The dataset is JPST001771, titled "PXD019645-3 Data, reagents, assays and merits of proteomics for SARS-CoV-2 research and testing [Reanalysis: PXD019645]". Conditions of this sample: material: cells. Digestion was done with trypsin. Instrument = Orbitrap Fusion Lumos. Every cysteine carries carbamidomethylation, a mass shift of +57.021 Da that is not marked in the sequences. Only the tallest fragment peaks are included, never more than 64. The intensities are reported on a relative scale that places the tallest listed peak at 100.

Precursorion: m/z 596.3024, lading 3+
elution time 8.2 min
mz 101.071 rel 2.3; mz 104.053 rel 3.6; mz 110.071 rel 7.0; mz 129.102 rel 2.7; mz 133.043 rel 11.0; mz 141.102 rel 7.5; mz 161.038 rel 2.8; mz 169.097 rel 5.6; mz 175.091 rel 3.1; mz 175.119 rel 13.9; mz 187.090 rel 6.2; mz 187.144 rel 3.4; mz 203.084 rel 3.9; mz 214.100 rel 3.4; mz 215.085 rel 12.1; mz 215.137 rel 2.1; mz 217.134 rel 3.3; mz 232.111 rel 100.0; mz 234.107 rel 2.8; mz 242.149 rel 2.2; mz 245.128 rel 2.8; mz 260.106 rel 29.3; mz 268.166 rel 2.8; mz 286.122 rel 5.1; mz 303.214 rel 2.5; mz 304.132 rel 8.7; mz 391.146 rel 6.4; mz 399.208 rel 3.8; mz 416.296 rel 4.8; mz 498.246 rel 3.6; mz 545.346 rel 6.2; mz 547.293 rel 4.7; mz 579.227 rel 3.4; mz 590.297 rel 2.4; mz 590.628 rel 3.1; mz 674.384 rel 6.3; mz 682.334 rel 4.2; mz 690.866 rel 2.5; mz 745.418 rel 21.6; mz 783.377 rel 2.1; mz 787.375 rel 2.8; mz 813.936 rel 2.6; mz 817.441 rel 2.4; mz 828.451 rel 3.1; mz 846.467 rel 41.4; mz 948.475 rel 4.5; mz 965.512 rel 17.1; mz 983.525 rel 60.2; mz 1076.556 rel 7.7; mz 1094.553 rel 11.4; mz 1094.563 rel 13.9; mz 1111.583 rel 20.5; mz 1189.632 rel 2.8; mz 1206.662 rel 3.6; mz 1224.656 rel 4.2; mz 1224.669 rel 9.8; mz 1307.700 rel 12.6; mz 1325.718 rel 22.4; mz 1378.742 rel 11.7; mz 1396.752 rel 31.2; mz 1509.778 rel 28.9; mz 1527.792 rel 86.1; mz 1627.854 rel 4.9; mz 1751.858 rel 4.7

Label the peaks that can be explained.
* 232.111 = a2+
* 1527.792 = y13+
* 983.525 = y8+
* 846.467 = y7+
* 1396.752 = y12+
* 260.106 = b2+
* 1509.778 = y13-H2O+
* 1325.718 = y11+
* 745.418 = y6+
* 1111.583 = y9+
* 965.512 = y8-H2O+
* 1094.563 = y9-NH3+
* 175.119 = y1+
* 1307.700 = y11-H2O+
* 1378.742 = y12-H2O+
* 133.043 = a1+
* 1224.669 = y10+
* 304.132 = int. MAT
* 110.071 = immonium H
* 391.146 = b3+
* 674.384 = y5+
* 286.122 = int. MAT-H2O
* 416.296 = y3+
* 547.293 = y9-H2O++
* 203.084 = int. MA
* 1206.662 = y10-H2O+
* 104.053 = immonium M
* 187.144 = int. TL-CO
* 175.091 = int. MA-CO
* 828.451 = y7-H2O+
* 590.628 = p-NH3+++
* 813.936 = y14++
* 303.214 = y2+
* 590.297 = p-H2O+++
* 101.071 = immonium Q
* 242.149 = int. LQ
* 215.137 = int. TL

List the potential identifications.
{"CVMATLQHTAEEIKR": "secure, 99%"}

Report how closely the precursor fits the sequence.
m/z (calc) = 596.3028; error = -0.7 ppm.